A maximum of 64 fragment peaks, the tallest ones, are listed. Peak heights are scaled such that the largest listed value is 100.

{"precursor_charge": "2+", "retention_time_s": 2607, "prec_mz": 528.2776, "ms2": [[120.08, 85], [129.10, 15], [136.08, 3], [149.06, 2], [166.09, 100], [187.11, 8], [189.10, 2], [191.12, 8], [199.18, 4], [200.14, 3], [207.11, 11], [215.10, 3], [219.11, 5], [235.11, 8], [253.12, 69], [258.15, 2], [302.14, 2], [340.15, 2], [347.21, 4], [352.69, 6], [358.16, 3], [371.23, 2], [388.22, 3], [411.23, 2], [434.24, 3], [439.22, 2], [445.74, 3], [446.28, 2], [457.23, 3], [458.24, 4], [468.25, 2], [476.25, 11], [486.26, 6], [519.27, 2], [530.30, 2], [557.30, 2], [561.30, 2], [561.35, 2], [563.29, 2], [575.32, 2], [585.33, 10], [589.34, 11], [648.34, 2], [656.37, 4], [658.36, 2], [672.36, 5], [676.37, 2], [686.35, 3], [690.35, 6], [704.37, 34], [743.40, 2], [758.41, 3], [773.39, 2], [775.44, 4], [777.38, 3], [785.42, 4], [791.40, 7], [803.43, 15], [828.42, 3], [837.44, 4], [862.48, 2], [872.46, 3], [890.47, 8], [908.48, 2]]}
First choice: FAKEIDVSF, firm
Mods: none
Elemental formula: C50H74N10O15
Matched intensity: 80%
Backbone bonds with an ion: 8 of 8
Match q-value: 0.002
From protein: Ephrin type-B receptor 1 (EPHB1, P54762)
Residues: 610-618
Protein's organism: Homo sapiens
Precursor neutral mass: 1054.541 Da
Order not fixed by the main ion series: none
Annotated peaks:
120.08: immonium F
166.09: y1
187.11: internal-VS
191.12: a2
200.14: internal-AK
215.10: internal-DV
219.11: b2
235.11: y2-H2O
253.12: y2
258.15: internal-KE
302.14: internal-DVS
340.15: internal-EID-H2O
347.21: b3
352.69: b6++
358.16: internal-EID
371.23: internal-KEI
445.74: b8++
457.23: internal-EIDV
458.24: b4-H2O
476.25: b4
486.26: internal-KEID
519.27: precursor-H2O++
589.34: b5
676.37: a6
686.35: b6-H2O
704.37: b6
775.44: a7
785.42: b7-H2O
803.43: b7
837.44: y7
862.48: a8
872.46: b8-H2O
890.47: b8
908.48: y8

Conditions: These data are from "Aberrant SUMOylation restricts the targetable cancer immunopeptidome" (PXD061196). The sample analysed here came from Homo sapiens. Sample details: strain: Karpas-1106P; material: cells (cell line); health: primary mediastinal large B-cell lymphoma; extract: HLA class-I bound peptides (W6/32 immunopurification). These are peptides measured without any protease digest. Acquisition: HCD on Q Exactive.